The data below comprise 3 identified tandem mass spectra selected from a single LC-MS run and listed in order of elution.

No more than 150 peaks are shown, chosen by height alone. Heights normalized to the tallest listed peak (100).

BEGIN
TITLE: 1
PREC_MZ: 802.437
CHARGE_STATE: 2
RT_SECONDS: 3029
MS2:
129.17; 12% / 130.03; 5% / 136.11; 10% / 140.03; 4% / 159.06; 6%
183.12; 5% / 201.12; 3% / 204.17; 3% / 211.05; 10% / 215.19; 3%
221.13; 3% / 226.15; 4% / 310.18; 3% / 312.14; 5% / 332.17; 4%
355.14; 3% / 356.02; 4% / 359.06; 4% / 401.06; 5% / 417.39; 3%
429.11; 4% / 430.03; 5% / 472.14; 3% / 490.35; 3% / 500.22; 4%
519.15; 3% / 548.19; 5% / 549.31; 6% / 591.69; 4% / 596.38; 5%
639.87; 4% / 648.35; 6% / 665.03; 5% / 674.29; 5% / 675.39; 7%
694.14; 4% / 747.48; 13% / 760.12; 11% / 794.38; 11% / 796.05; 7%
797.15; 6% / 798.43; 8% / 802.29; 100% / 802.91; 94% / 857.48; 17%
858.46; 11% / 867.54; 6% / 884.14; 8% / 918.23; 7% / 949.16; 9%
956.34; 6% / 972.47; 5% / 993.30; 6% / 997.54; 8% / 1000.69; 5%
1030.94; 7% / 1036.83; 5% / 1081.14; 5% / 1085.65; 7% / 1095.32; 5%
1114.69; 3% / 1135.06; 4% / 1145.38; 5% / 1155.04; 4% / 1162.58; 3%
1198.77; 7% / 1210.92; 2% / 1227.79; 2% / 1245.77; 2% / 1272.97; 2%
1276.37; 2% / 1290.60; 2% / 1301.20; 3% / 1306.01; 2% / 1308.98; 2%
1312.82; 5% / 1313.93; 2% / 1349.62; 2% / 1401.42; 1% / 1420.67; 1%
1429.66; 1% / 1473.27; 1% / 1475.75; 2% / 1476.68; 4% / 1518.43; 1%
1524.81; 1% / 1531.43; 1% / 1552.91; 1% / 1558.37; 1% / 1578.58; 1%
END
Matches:
#1 KYNLEVPLVSEQGK - 0.99
Ion assignments:
- y1-H2O, 129.17
- Y immonium, 136.11
- y2, 204.17
- y3, 332.17
- b4, 519.15
- y5, 548.19
- b5, 648.35
- b6, 747.48
- y7, 760.12
- y8, 857.48
- y8 isotope, 858.46
- y9, 956.34
- y10, 1085.65
- y11, 1198.77
- y12, 1312.82
- y12 isotope, 1313.93
- y13, 1475.75

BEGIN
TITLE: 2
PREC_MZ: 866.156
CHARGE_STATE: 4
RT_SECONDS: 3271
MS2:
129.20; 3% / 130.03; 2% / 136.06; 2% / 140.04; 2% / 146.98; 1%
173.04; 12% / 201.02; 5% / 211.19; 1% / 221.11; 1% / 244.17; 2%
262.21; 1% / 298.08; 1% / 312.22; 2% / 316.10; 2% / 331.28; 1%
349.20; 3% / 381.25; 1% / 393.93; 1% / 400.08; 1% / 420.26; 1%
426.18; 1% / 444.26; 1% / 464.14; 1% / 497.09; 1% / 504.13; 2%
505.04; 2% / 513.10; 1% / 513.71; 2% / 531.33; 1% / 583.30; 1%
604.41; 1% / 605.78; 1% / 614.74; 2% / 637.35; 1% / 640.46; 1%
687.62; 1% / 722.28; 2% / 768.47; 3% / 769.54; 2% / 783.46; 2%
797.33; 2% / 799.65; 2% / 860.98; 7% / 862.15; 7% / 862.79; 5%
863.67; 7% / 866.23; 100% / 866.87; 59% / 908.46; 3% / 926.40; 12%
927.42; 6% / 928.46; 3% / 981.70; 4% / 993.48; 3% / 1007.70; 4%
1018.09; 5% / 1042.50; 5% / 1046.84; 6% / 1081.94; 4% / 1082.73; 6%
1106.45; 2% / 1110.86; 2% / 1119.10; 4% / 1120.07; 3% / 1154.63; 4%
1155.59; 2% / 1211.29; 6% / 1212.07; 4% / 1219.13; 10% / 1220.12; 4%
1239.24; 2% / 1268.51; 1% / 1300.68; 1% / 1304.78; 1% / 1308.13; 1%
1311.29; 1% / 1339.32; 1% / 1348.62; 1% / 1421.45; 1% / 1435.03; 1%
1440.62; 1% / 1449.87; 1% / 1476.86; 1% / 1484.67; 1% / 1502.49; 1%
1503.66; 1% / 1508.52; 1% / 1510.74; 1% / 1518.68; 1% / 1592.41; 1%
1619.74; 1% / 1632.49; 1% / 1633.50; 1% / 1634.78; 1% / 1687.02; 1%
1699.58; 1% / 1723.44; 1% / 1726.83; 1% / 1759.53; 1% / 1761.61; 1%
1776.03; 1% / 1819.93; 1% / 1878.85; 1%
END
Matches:
#1 SLDGASVSENHEIYM(+15.99)KDSVSAAEVGTGQYATTK - 0.98
Ion assignments:
- y1-H2O, 129.20
- Y immonium, 136.06
- y1, 146.98
- a2, 173.04
- b2, 201.02
- b3-H2O, 298.08
- b3, 316.10
- y3-H2O, 331.28
- y3, 349.20
- y4, 420.26
- b5-H2O, 426.18
- b5, 444.26
- b6, 531.33
- y5, 583.30
- y7, 768.47
- y9-H2O, 908.46
- y9, 926.40
- y9 isotope, 927.42
- b18-H2O++, 981.70
- b23++, 1219.13
- b24++, 1268.51
- b28++, 1440.62
- b14-H2O, 1484.67
- b14, 1502.49

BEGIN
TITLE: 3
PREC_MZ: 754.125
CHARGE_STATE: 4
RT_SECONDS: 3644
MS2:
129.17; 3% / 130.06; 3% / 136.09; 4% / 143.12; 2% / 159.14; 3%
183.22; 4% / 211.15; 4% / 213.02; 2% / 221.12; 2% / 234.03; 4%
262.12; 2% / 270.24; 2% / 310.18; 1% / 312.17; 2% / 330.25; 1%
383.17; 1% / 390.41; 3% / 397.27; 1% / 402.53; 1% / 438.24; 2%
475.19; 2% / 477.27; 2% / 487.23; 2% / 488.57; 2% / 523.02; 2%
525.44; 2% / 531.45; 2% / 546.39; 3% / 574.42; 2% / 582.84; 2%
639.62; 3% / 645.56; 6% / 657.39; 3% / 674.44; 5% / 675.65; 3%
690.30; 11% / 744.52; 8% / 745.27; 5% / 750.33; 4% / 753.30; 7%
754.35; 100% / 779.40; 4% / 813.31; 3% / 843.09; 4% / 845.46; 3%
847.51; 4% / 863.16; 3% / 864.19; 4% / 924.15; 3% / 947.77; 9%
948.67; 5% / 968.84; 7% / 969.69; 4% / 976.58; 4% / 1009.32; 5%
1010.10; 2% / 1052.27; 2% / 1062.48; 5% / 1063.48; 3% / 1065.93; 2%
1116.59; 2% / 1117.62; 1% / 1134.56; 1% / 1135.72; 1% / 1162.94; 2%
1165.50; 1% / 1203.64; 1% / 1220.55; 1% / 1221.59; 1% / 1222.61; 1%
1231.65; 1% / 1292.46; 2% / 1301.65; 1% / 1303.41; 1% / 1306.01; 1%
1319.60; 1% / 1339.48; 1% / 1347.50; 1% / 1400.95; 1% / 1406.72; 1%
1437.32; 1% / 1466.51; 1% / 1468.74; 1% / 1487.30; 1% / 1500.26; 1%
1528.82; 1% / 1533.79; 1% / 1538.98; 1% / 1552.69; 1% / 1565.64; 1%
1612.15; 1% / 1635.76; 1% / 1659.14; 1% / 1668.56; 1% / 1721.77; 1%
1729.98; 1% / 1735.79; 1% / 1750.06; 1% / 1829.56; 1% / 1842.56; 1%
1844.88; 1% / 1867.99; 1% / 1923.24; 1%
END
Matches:
#1 NFSVGRQTTAPATMSTAASGTTMGLVEQAK - 0.90
Ion assignments:
- y1-H2O, 129.17
- a2, 234.03
- b2, 262.12
- y8++, 438.24
- y4, 475.19
- a5, 477.27
- b5-H2O, 487.23
- y5, 574.42
- y7, 744.52
- b20++, 968.84
- y9, 976.58
- y11-H2O, 1116.59
- y11-H2O isotope, 1117.62
- y11, 1134.56
- b23++, 1135.72
- y12-H2O, 1203.64
- b25++, 1220.55
- y12, 1221.59
- y12 isotope, 1222.61
- y13, 1292.46

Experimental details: Material from Mus musculus was analysed. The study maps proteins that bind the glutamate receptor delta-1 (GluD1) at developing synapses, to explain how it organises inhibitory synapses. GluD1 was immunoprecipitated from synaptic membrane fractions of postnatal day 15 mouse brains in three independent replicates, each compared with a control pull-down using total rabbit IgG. Conditions of this sample: strain: Swiss; material: brain synaptic membrane fraction; time: postnatal day 15; extract: immunoprecipitation, on-bead tryptic digest. The protease here was trypsin. Precursors were fragmented using HCD; instrument: Orbitrap Fusion Lumos. Fragment tolerance: 0.5 m/z.